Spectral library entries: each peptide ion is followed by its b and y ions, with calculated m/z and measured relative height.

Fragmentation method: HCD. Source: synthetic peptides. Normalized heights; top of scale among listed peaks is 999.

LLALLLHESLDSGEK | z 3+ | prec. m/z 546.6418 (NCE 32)
[147.113,104] [y1] [227.175,373] [b2] [276.155,13] [y2] [298.213,469] [b3]
[333.177,36] [y3] [411.297,83] [b4] [420.209,262] [y4] [501.230,414] [y9++]
[524.381,13] [b5] [535.236,50] [y5] [557.772,220] [y10++] [614.314,216] [y11++]
[648.320,40] [y6] [670.856,214] [y12++] [706.375,999] [y13++] [735.352,216] [y7]
[762.917,314] [y14++] [864.395,302] [y8] [1001.453,496] [y9] [1114.537,212] [y10]
[1227.622,62] [y11]

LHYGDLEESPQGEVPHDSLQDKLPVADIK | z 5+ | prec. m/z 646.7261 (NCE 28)
[147.113,59] [y1] [251.150,106] [b2] [260.197,285] [y2] [321.695,59] [y6++]
[350.177,11] [b6++] [375.224,15] [y3] [378.237,14] [y7++] [414.214,46] [b3]
[414.698,79] [b7++] [442.284,20] [y8++] [446.261,21] [y4] [471.235,12] [b4]
[479.219,115] [b8++] [522.735,59] [b9++] [545.329,11] [y5] [559.305,65] [y15+++]
[563.827,9] [y10++] [586.262,157] [b5] [592.328,17] [y16+++] [642.382,258] [y6]
[654.349,159] [y18+++] [663.885,39] [y12++] [697.036,55] [y19+++] [699.346,314] [b6]
[721.398,42] [y13++] [729.387,999] [y20+++] [755.466,43] [y7] [758.397,206] [y21+++]
[789.928,23] [y14++] [801.411,34] [y22+++] [828.389,291] [b7] [838.454,216] [y15++]
[887.989,42] [y16++] [952.510,19] [y17++] [957.431,213] [b8] [981.021,149] [y18++]
[998.588,21] [y9] [1044.463,135] [b9] [1045.050,22] [y19++]

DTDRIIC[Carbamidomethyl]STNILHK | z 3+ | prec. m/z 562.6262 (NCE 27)
[147.113,186] [y1] [217.082,112] [b2] [284.172,295] [y2] [301.151,89] [b5++]
[312.695,27] [y5++] [357.693,157] [b6++] [363.219,125] [y6++] [397.256,272] [y3]
[406.735,110] [y7++] [437.708,234] [b7++] [481.224,28] [b8++] [486.750,306] [y8++]
[488.210,158] [b4] [510.340,155] [y4] [543.292,72] [y9++] [601.294,935] [b5]
[624.383,553] [y5] [645.311,122] [b11++] [677.885,79] [y11++] [714.378,999] [b6]
[725.430,393] [y6] [735.398,570] [y12++] [770.383,127] [b13++] [785.922,31] [y13++]
[812.462,668] [y7] [874.409,201] [b7] [961.441,152] [b8] [972.493,546] [y8]
[1062.488,37] [b9] [1085.577,34] [y9] [1176.531,116] [b10] [1289.615,30] [b11]
[1402.699,34] [b12]

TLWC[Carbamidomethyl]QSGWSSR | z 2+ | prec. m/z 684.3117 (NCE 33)
[175.119,290] [y1] [215.139,217] [b2] [262.151,42] [y2] [349.183,207] [y3]
[401.218,36] [b3] [484.206,46] [y8++] [535.262,162] [y4] [577.246,60] [y9++]
[592.284,208] [y5] [679.316,310] [y6] [807.374,612] [y7] [967.405,999] [y8]
[1153.484,614] [y9]

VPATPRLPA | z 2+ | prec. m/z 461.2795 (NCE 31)
[187.108,114] [y2] [197.128,126] [b2] [268.166,60] [b3] [411.745,930] [y8++]
[553.346,868] [y5] [654.393,634] [y6] [725.430,999] [y7] [822.483,420] [y8]

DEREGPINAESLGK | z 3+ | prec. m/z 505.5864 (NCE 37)
[147.113,86] [y1] [204.134,382] [y2] [245.077,23] [b2] [294.125,34] [b5++]
[317.218,163] [y3] [342.651,184] [b6++] [399.193,5] [b7++] [401.178,88] [b3]
[404.250,305] [y4] [491.733,13] [b9++] [530.221,77] [b4] [533.293,198] [y5]
[556.254,7] [b10++] [587.242,999] [b5] [604.330,257] [y6] [635.841,5] [y12++]
[656.312,24] [b12++] [684.295,64] [b6] [700.362,18] [y13++] [718.373,345] [y7]
[797.379,181] [b7] [831.457,32] [y8] [911.422,72] [b8] [982.459,6] [b9]

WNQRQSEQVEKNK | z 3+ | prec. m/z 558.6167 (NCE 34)
[147.113,100] [y1] [261.156,267] [y2] [293.148,16] [b4++] [301.130,72] [b2]
[309.184,27] [y5++] [357.178,28] [b5++] [373.214,43] [y6++] [389.251,152] [y3]
[400.694,23] [b6++] [437.735,28] [y7++] [465.215,108] [b7++] [481.251,20] [y8++]
[518.293,256] [y4] [529.244,93] [b8++] [578.778,26] [b9++] [585.289,33] [b4]
[617.362,279] [y5] [623.331,124] [y10++] [687.360,396] [y11++] [713.348,25] [b5]
[744.382,999] [y12++] [764.369,108] [b12++] [800.380,32] [b6] [874.463,53] [y7]
[929.422,110] [b7] [961.495,25] [y8] [1057.481,44] [b8] [1285.592,18] [b10]

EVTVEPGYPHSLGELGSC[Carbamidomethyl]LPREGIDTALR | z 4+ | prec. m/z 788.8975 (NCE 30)
[175.119,115] [y1] [229.118,254] [b2] [330.166,204] [b3] [429.234,29] [b4]
[460.288,271] [y4] [558.277,19] [b5] [564.312,44] [y10++] [620.854,23] [y11++]
[700.869,27] [y12++] [727.708,179] [y20+++] [744.385,32] [y13++] [745.420,43] [y7]
[760.058,447] [y21+++] [772.896,140] [y14++] [814.413,51] [y22+++] [829.438,128] [y15++]
[833.410,43] [b16++] [833.420,43] [y23+++] [860.092,94] [b24+++] [865.771,999] [y24+++]
[874.463,17] [y8] [893.959,60] [y16++] [908.785,31] [y25+++] [922.470,370] [y17++]
[941.808,15] [y26+++] [975.491,64] [y27+++] [979.012,207] [y18++] [1022.528,420] [y19++]
[1030.564,14] [y9] [1091.058,134] [y20++] [1139.584,547] [y21++] [1249.626,22] [y23++]
[1289.634,17] [b24++] [1298.153,83] [y24++]

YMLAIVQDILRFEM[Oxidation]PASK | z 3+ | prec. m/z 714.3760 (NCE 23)
[147.113,18] [y1] [234.145,8] [y2] [295.111,502] [b2] [402.235,34] [y4]
[408.195,203] [b3] [479.232,153] [b4] [491.245,19] [y8++] [547.787,8] [y9++]
[549.270,13] [y5] [592.316,74] [b5] [604.329,22] [y10++] [658.873,18] [b11++]
[661.842,30] [y11++] [691.385,15] [b6] [725.872,149] [y12++] [775.406,493] [y13++]
[819.443,5] [b7] [825.381,8] [y7] [831.948,531] [y14++] [867.466,668] [y15++]
[924.008,999] [y16++] [989.529,80] [y17++]

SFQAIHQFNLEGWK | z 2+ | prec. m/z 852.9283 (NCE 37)
[147.113,843] [y1] [235.108,574] [b2] [333.192,296] [y2] [363.166,999] [b3]
[390.214,639] [y3] [434.203,779] [b4] [519.256,229] [y4] [632.340,186] [y5]
[684.346,259] [b6] [812.405,246] [b7] [893.452,345] [y7] [1021.510,304] [y8]
[1158.569,368] [y9] [1271.653,227] [y10] [1342.690,166] [y11]

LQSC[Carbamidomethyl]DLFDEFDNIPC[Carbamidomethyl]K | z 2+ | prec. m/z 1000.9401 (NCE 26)
[147.113,17] [y1] [242.150,202] [b2] [307.143,47] [y2] [329.182,54] [b3]
[404.196,999] [y3] [489.213,12] [b4] [517.280,44] [y4] [604.240,49] [b5]
[631.323,55] [y5] [699.324,26] [y11++] [717.324,39] [b6] [746.350,67] [y6]
[836.853,3] [y13++] [864.392,36] [b7] [880.369,22] [y14++] [893.419,73] [y7]
[944.398,16] [y15++] [979.419,32] [b8] [1022.461,62] [y8] [1108.462,18] [b9]
[1137.488,161] [y9] [1255.530,6] [b10] [1284.557,154] [y10] [1370.557,11] [b11]
[1397.641,40] [y11] [1484.600,15] [b12] [1512.667,31] [y12] [1597.684,49] [b13]
[1672.698,15] [y13] [1759.730,45] [y14]

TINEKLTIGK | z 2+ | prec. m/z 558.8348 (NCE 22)
[147.113,88] [y1] [204.134,283] [y2] [215.139,455] [b2] [317.218,86] [y3]
[329.182,85] [b3] [418.266,93] [y4] [451.769,999] [y8++] [458.225,78] [b4]
[485.782,14] [b9++] [508.311,138] [y9++] [531.350,107] [y5] [586.320,42] [b5]
[659.445,138] [y6] [699.404,83] [b6] [788.488,102] [y7] [800.451,42] [b7]
[902.531,648] [y8] [913.535,90] [b8] [970.557,55] [b9]

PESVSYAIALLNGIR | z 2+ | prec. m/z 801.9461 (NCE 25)
[175.119,249] [y1] [227.103,699] [b2] [314.135,433] [b3] [345.224,111] [y3]
[413.203,502] [b4] [459.267,324] [y4] [500.235,201] [b5] [572.352,472] [y5]
[663.298,143] [b6] [734.336,268] [b7] [756.473,871] [y7] [847.420,341] [b8]
[869.557,743] [y8] [918.457,178] [b9] [940.594,835] [y9] [1031.541,139] [b10]
[1103.657,492] [y10] [1190.689,999] [y11] [1376.790,516] [y13]